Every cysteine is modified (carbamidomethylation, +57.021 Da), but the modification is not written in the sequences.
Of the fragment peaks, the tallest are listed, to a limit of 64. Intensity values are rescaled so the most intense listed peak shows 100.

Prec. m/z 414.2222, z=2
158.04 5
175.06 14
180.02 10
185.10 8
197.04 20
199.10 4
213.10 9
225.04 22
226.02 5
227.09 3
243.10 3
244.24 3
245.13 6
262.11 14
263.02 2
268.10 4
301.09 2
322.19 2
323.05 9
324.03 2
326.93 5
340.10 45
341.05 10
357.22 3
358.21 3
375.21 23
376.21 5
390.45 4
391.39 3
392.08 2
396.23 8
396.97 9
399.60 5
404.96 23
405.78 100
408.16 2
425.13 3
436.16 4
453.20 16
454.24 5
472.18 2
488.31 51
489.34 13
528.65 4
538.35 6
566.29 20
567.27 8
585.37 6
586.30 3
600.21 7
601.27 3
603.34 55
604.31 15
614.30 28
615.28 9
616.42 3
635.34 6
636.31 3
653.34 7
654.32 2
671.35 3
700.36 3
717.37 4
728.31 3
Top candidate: EPINQAR [0.75] / something unlisted [0.25]
Peaks accounted for: 158.04 is y1-NH3; 175.06 is y1; 199.10 is a2; 322.19 is b3-H2O; 340.10 is b3; 357.22 is y3-NH3; 436.16 is b4-H2O; 488.31 is y4; 489.34 is y4+i; 635.34 is b6-H2O; 653.34 is b6; 654.32 is b6+i

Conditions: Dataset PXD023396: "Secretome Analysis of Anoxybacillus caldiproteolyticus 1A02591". Sample organism: Thermaerobacillus caldiproteolyticus. Recorded for this sample: strain: 1A02591; material: culture supernatant (secretome); medium: casein medium (0.3% casein, 0.2% yeast extract, artificial seawater, pH 7.5); time: 12 h growth at 55°C; extract: TCA/acetone precipitated proteins, trypsin digest; genome: JAEILW000000000. The proteins underwent trypsin digestion. Acquisition details: instrument LTQ Orbitrap Elite, fragmentation CID. Fragments were measured at unit resolution, so match them within 0.5 m/z.